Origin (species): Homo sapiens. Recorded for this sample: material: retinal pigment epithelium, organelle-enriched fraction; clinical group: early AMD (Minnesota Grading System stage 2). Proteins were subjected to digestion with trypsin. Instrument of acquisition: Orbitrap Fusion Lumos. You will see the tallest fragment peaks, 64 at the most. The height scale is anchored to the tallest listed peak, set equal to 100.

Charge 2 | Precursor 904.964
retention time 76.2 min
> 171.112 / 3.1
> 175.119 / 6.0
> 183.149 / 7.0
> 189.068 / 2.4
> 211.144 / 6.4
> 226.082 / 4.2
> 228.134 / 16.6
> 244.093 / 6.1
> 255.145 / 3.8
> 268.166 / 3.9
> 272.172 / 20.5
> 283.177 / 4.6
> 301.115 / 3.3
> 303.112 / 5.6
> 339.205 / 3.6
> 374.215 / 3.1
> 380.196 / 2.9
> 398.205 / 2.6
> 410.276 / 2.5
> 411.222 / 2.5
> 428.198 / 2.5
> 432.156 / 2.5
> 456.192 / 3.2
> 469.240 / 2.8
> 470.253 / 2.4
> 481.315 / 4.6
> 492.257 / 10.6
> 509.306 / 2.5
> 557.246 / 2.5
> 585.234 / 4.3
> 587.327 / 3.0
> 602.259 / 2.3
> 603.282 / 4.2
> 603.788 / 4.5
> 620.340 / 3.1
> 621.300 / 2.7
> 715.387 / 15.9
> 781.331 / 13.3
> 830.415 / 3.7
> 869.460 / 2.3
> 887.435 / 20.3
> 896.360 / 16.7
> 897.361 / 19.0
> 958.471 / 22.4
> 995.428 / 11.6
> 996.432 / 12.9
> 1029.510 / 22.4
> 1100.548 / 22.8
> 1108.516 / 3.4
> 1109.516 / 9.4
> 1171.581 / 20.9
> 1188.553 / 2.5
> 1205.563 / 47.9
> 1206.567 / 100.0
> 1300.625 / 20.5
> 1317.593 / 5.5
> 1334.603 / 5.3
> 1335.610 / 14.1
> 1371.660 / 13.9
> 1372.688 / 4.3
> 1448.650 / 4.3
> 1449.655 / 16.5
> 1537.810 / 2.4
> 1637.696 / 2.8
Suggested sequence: GLGPLAEAAAAGDGAAAAGAAR (almost certain)
Elemental formula: C75H125N25O27
Monoisotopic mass: 1807.9177 Da
Explained intensity: 36%
Cleavages seen: 14 of 21
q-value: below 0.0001
Source protein: Striatin (STRN, O43815)
Measured neutral mass: 1807.913 Da
Residues whose order the peaks leave open: G1-L2, P4-L5, G14-A15, G19-A21
Interpreted peaks: 175.119 -> y1; 374.215 -> y4; 587.327 -> y7; 715.387 -> y9; 830.415 -> y10; 887.435 -> y11; 958.471 -> y12; 1029.510 -> y13; 1100.548 -> y14; 1171.581 -> y15; 1300.625 -> y16; 1371.660 -> y17; 171.112 -> b2; 228.134 -> b3; 509.306 -> b6; 620.340 -> b7-18; 481.315 -> a6; 244.093 -> AGD internal; 268.166 -> LGP internal; 301.115 -> AGDG internal; 339.205 -> GPLA internal; 411.222 -> PLAE internal
Looks chimeric with: GIGMNEPLVDC(+57.02)EGYPR [z=2] - 272.172 -> y2; 492.257 -> y4; 602.259 -> b6; 621.300 -> y5; 781.331 -> y6; 896.360 -> y7; 995.428 -> y8; 1108.516 -> y9; 1205.563 -> y10; 1334.603 -> y11; 1448.650 -> y12